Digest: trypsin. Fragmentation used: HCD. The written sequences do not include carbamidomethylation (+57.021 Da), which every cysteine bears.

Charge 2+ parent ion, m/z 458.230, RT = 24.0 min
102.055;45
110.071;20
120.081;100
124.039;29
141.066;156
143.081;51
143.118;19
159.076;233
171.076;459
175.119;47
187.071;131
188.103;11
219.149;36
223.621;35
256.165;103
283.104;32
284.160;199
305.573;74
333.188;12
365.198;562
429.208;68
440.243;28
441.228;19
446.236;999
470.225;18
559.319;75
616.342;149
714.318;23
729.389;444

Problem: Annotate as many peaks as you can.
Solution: 446.236 y4+ | 365.198 y7++ | 171.076 int P[Oxidation]G | 729.389 y7+ | 159.076 a2+ | 284.160 int P[Oxidation]GI | 616.342 y6+ | 187.071 b2+ | 559.319 y5+ | 429.208 y4-NH3+ | 143.081 int P[Oxidation]G-CO | 175.119 y1+ | 102.055 imm(E) | 223.621 y4++ | 470.225 b5+ | 333.188 y3+

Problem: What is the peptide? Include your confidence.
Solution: {"GEP[Oxidation]GIP[Oxidation]GTR": "high, 90%"}

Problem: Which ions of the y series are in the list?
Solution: y1, y3, y4, y5, y6 and y7.

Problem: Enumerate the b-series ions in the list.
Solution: b2 and b5.